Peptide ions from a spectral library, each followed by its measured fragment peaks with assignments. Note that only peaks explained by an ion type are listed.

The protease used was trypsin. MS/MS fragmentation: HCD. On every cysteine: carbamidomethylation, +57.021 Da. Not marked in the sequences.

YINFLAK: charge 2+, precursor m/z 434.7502
<peaks>
m_z = 120.081 | relInt = 0.14 | label = immonium F;
m_z = 129.103 | relInt = 0.09 | label = y(1)-H2O+;
m_z = 130.087 | relInt = 0.02 | label = y(1)-NH3+;
m_z = 136.076 | relInt = 1.00 | label = immonium Y;
m_z = 147.113 | relInt = 0.08 | label = y(1)+;
m_z = 200.140 | relInt = 0.02 | label = y(2)-H2O+;
m_z = 201.124 | relInt = 0.02 | label = y(2)-NH3+;
m_z = 218.150 | relInt = 0.16 | label = y(2)+;
m_z = 228.135 | relInt = 0.06 | label = IN internal;
m_z = 233.165 | relInt = 0.02 | label = FL-CO internal;
m_z = 234.124 | relInt = 0.12 | label = NF-CO internal;
m_z = 249.160 | relInt = 0.47 | label = a(2)+;
m_z = 261.160 | relInt = 0.02 | label = FL internal;
m_z = 262.119 | relInt = 0.17 | label = NF internal;
m_z = 277.155 | relInt = 0.03 | label = b(2)+;
m_z = 331.234 | relInt = 0.11 | label = y(3)+;
m_z = 375.203 | relInt = 0.28 | label = INF internal;
m_z = 446.239 | relInt = 0.06 | label = NFLA internal;
m_z = 478.303 | relInt = 0.08 | label = y(4)+;
m_z = 575.318 | relInt = 0.03 | label = y(5)-NH3+;
m_z = 592.345 | relInt = 0.33 | label = y(5)+;
m_z = 705.430 | relInt = 0.13 | label = y(6)+
</peaks>
P(correct): 0.99

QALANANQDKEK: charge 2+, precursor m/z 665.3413
<peaks>
m_z = 101.072 | relInt = 0.12 | label = a(1)+;
m_z = 129.103 | relInt = 0.36 | label = y(1)-H2O+;
m_z = 130.086 | relInt = 0.11 | label = y(1)-NH3+;
m_z = 147.113 | relInt = 0.38 | label = y(1)+;
m_z = 172.109 | relInt = 0.35 | label = a(2)+;
m_z = 182.093 | relInt = 0.24 | label = b(2)-H2O+;
m_z = 200.104 | relInt = 0.50 | label = b(2)+;
m_z = 257.125 | relInt = 0.13 | label = ANA internal;
m_z = 258.145 | relInt = 0.17 | label = y(2)-H2O+;
m_z = 296.161 | relInt = 0.78 | label = b(3)-NH3+;
m_z = 313.187 | relInt = 0.53 | label = b(3)+;
m_z = 404.252 | relInt = 0.22 | label = y(3)+;
m_z = 552.277 | relInt = 0.14 | label = b(6)-NH3+;
m_z = 647.332 | relInt = 0.36 | label = y(5)+;
m_z = 656.340 | relInt = 0.23 | label = prec-H2O++;
m_z = 761.378 | relInt = 0.51 | label = y(6)+;
m_z = 832.415 | relInt = 0.45 | label = y(7)+;
m_z = 929.438 | relInt = 0.16 | label = y(8)-NH3+;
m_z = 946.461 | relInt = 0.61 | label = y(8)+;
m_z = 1000.474 | relInt = 0.15 | label = y(9)-NH3+;
m_z = 1017.498 | relInt = 1.00 | label = y(9)+;
m_z = 1130.581 | relInt = 0.62 | label = y(10)+
</peaks>
P(correct): 0.99

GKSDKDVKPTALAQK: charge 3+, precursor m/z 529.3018
<peaks>
m_z = 129.103 | relInt = 1.00 | label = y(1)-H2O+;
m_z = 130.087 | relInt = 0.09 | label = y(1)-NH3+;
m_z = 147.113 | relInt = 0.10 | label = y(1)+;
m_z = 169.097 | relInt = 0.03 | label = b(2)-NH3+;
m_z = 186.124 | relInt = 0.11 | label = b(2)+;
m_z = 258.146 | relInt = 0.03 | label = y(2)-NH3+;
m_z = 270.146 | relInt = 0.03 | label = PTA internal;
m_z = 275.172 | relInt = 0.02 | label = y(2)+;
m_z = 346.210 | relInt = 0.03 | label = y(3)+;
m_z = 364.719 | relInt = 0.11 | label = y(7)++;
m_z = 383.229 | relInt = 0.03 | label = PTAL internal;
m_z = 446.188 | relInt = 0.09 | label = SDKD internal;
m_z = 471.295 | relInt = 0.02 | label = KDVK internal;
m_z = 516.278 | relInt = 0.03 | label = b(5)+;
m_z = 564.309 | relInt = 0.02 | label = b(11)++;
m_z = 599.865 | relInt = 0.03 | label = y(11)++;
m_z = 613.295 | relInt = 0.08 | label = b(6)-H2O+;
m_z = 631.377 | relInt = 0.04 | label = y(6)+;
m_z = 700.891 | relInt = 0.07 | label = y(13)++;
m_z = 728.430 | relInt = 0.31 | label = y(7)+;
m_z = 730.373 | relInt = 0.09 | label = b(7)+;
m_z = 858.468 | relInt = 0.02 | label = b(8)+
</peaks>
P(correct): 0.99

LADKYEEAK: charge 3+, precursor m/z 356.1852
<peaks>
m_z = 102.056 | relInt = 0.04 | label = immonium E;
m_z = 129.103 | relInt = 1.00 | label = y(1)-H2O+;
m_z = 130.087 | relInt = 0.21 | label = y(1)-NH3+;
m_z = 136.076 | relInt = 0.52 | label = immonium Y;
m_z = 147.113 | relInt = 0.29 | label = y(1)+;
m_z = 157.134 | relInt = 0.13 | label = a(2)+;
m_z = 159.077 | relInt = 0.06 | label = AD-CO internal;
m_z = 185.129 | relInt = 0.04 | label = b(2)+;
m_z = 187.072 | relInt = 0.05 | label = AD internal;
m_z = 200.140 | relInt = 0.07 | label = y(2)-H2O+;
m_z = 201.124 | relInt = 0.04 | label = y(2)-NH3+;
m_z = 218.150 | relInt = 0.41 | label = y(2)+;
m_z = 244.129 | relInt = 0.11 | label = DK internal;
m_z = 265.119 | relInt = 0.08 | label = YE-CO internal;
m_z = 293.113 | relInt = 0.13 | label = YE internal;
m_z = 329.182 | relInt = 0.12 | label = y(3)-H2O+;
m_z = 347.192 | relInt = 0.08 | label = y(3)+;
m_z = 375.687 | relInt = 0.12 | label = y(6)-NH3++;
m_z = 384.201 | relInt = 0.16 | label = y(6)++;
m_z = 422.156 | relInt = 0.12 | label = YEE internal;
m_z = 441.714 | relInt = 0.13 | label = y(7)++;
m_z = 458.225 | relInt = 0.07 | label = y(4)-H2O+;
m_z = 476.235 | relInt = 0.15 | label = y(4)+;
m_z = 621.289 | relInt = 0.04 | label = y(5)-H2O+;
m_z = 639.299 | relInt = 0.53 | label = y(5)+;
m_z = 767.394 | relInt = 0.13 | label = y(6)+;
m_z = 882.420 | relInt = 0.06 | label = y(7)+
</peaks>
P(correct): 0.99

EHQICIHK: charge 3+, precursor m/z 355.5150
<peaks>
m_z = 110.072 | relInt = 1.00 | label = immonium H;
m_z = 129.103 | relInt = 0.68 | label = y(1)-H2O+;
m_z = 130.087 | relInt = 0.30 | label = y(1)-NH3+;
m_z = 133.044 | relInt = 0.20 | label = immonium C(cam);
m_z = 147.113 | relInt = 0.38 | label = y(1)+;
m_z = 249.099 | relInt = 0.37 | label = b(2)-H2O+;
m_z = 266.161 | relInt = 0.20 | label = y(2)-H2O+;
m_z = 267.110 | relInt = 0.16 | label = b(2)+;
m_z = 284.173 | relInt = 0.23 | label = y(2)+;
m_z = 377.158 | relInt = 0.36 | label = b(3)-H2O+;
m_z = 379.209 | relInt = 0.18 | label = HQI internal;
m_z = 391.205 | relInt = 0.04 | label = y(6)-NH3++;
m_z = 395.166 | relInt = 0.13 | label = b(3)+;
m_z = 397.257 | relInt = 0.09 | label = y(3)+;
m_z = 411.182 | relInt = 0.08 | label = CIH internal;
m_z = 490.242 | relInt = 0.09 | label = b(4)-H2O+;
m_z = 557.287 | relInt = 0.11 | label = y(4)+
</peaks>
P(correct): 0.99

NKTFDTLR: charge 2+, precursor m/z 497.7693
<peaks>
m_z = 120.081 | relInt = 0.11 | label = immonium F;
m_z = 158.093 | relInt = 0.03 | label = y(1)-NH3+;
m_z = 175.119 | relInt = 0.38 | label = y(1)+;
m_z = 226.119 | relInt = 0.23 | label = b(2)-NH3+;
m_z = 243.146 | relInt = 0.15 | label = b(2)+;
m_z = 288.203 | relInt = 0.08 | label = y(2)+;
m_z = 389.251 | relInt = 0.30 | label = y(3)+;
m_z = 488.764 | relInt = 0.09 | label = prec-H2O++;
m_z = 489.258 | relInt = 0.04 | label = prec-NH3++;
m_z = 504.278 | relInt = 0.05 | label = y(4)+;
m_z = 651.346 | relInt = 0.45 | label = y(5)+;
m_z = 734.383 | relInt = 0.10 | label = y(6)-H2O+;
m_z = 752.394 | relInt = 1.00 | label = y(6)+
</peaks>
P(correct): 0.99